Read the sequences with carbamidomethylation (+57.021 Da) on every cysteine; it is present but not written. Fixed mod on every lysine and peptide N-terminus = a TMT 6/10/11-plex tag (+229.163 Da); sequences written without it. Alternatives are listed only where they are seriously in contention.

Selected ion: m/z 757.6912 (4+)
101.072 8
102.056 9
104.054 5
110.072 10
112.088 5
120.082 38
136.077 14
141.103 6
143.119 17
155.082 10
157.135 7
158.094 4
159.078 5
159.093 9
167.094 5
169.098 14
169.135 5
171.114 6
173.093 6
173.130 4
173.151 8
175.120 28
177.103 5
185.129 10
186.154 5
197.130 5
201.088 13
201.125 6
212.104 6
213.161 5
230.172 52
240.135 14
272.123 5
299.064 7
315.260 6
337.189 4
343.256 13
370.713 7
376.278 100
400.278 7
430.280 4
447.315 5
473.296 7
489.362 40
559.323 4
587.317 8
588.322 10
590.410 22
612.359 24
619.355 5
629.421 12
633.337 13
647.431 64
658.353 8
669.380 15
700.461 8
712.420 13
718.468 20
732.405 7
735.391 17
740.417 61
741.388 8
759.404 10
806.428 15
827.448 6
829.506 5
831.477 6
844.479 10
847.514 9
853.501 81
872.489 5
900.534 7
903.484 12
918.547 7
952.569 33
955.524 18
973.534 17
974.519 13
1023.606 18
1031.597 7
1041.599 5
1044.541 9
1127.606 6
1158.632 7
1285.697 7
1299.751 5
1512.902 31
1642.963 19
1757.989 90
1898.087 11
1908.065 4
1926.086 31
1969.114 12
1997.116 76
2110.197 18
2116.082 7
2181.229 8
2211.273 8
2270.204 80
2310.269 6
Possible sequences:
1. LGPDGALVAFDKDPAAIAEAGTIK, probability 99%
Molecular formula: C129[13C]12H230N29[15N]3O40 | Mass error: +3.2 ppm | Matched intensity: 70% | Protein: Ribosomal RNA small subunit methyltransferase H (rsmH, Q0K6L6) | Protein positions: 52-75 | Organism: Cupriavidus necator | Neutral mass: 3026.736 Da | Order taken from the database: F10-D11, P14-A15
Peak labels: 376.278 [y1]; 489.362 [y2]; 590.410 [y3]; 647.431 [y4]; 718.468 [y5]; 847.514 [y6]; 918.547 [y7]; 844.479 [y21^3]; 343.256 [b1]; 400.278 [b2]; 612.359 [b4]; 669.380 [b5]; 740.417 [b6]; 853.501 [b7]; 952.569 [b8]; 1023.606 [b9]; 1285.697 [b11]; 1642.963 [b12]; 1757.989 [b13]; 1926.086 [b15]; 1997.116 [b16]; 2110.197 [b17]; 2181.229 [b18]; 2310.269 [b19]; 629.421 [y4-18]; 700.461 [y5-18]; 829.506 [y6-18]; 900.534 [y7-18]; 1908.065 [b15-18]; 315.260 [a1]; 712.420 [a6]; 1898.087 [a15]; 1969.114 [a16]; 141.103 [int(PA-28)]; 143.119 [int(VA-28)]; 155.082 [int(GP)]; 157.135 [int(AL-28)]; 159.078 [int(GT)]; 169.098 [int(PA)]; 171.114 [int(VA)]; 173.093 [int(AE-28)]; 185.129 [int(AL)]; 201.088 [int(AE)]; 213.161 [int(LV)]; 240.135 [int(PAA)]; 272.123 [int(AEA)]; 473.296 [int(DK)]; 588.322 [int(DKD)]; 735.391 [int(FDKD)]; 102.056 [imm(E)]; 120.082 [imm(F)]; 230.172 [intact tag]

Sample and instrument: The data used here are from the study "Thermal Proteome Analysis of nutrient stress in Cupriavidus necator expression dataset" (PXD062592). The sample originates from Cupriavidus necator H16. Recorded for this sample: strain: H16; material: cells. Peptides were generated by digestion with trypsin. MS instrument: Q Exactive. These are deconvoluted peaks, so an ion of higher charge, the precursor included, can appear at its 1+ m/z.